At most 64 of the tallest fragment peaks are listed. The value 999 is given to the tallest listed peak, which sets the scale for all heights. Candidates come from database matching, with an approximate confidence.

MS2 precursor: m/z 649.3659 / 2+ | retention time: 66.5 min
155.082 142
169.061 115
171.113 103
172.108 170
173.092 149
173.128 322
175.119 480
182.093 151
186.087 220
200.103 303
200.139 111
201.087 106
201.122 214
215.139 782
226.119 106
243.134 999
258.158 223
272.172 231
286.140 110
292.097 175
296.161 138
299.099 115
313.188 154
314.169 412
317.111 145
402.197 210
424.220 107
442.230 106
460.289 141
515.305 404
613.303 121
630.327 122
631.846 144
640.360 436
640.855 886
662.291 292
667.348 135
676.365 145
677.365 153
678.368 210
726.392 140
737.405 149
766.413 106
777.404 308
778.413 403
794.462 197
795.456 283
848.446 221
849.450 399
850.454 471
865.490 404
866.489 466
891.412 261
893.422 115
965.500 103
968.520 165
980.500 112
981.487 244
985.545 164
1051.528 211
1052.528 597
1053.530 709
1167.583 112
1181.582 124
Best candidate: QAIEILDSRPR [almost certain]
Formula: C55H96N18O18
Calculated monoisotopic mass: 1296.7150 Da
Error: +1.7 ppm
Matched intensity: 29%
Species: Ruegeria pomeroyi
Order not shown by the fragments: Q1-A2, S8-R9
Labelled peaks:
155.082 142 ?
169.061 115 ?
171.113 103 ?
172.108 170 a2
173.092 149 ?
173.128 322 ?
175.119 480 y1
182.093 151 b2-H2O
186.087 220 ?
200.103 303 b2
200.139 111 ?
201.087 106 ?
201.122 214 ?
215.139 782 ?
226.119 106 ?
243.134 999 ?
258.158 223 ?
272.172 231 y2
286.140 110 ?
292.097 175 ?
296.161 138 b3-NH3
299.099 115 ?
313.188 154 b3
314.169 412 AIE internal
317.111 145 ?
402.197 210 ?
424.220 107 b4-H2O
442.230 106 b4
460.289 141 ?
515.305 404 y4
613.303 121 y5-NH3
630.327 122 y5
631.846 144 ?
640.360 436 precursor-H2O²⁺
640.855 886 precursor-NH3²⁺
662.291 292 ?
667.348 135 ?
676.365 145 ?
677.365 153 ?
678.368 210 ?
726.392 140 y6-NH3
737.405 149 ?
766.413 106 ?
777.404 308 ?
778.413 403 ?
794.462 197 ?
795.456 283 ?
848.446 221 ?
849.450 399 ?
850.454 471 ?
865.490 404 ?
866.489 466 ?
891.412 261 ?
893.422 115 ?
965.500 103 ?
968.520 165 y8-NH3
980.500 112 ?
981.487 244 ?
985.545 164 y8
1051.528 211 ?
1052.528 597 ?
1053.530 709 ?
1167.583 112 ?
1181.582 124 ?

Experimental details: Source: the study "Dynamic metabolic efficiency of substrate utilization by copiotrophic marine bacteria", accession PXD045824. Species listed for the study: Alteromonas macleodii and Ruegeria pomeroyi DSS-3. Recorded for this sample: strain: DSS-3; material: cells; medium: acetate. Digest: trypsin. Acquisition was done on Orbitrap Fusion.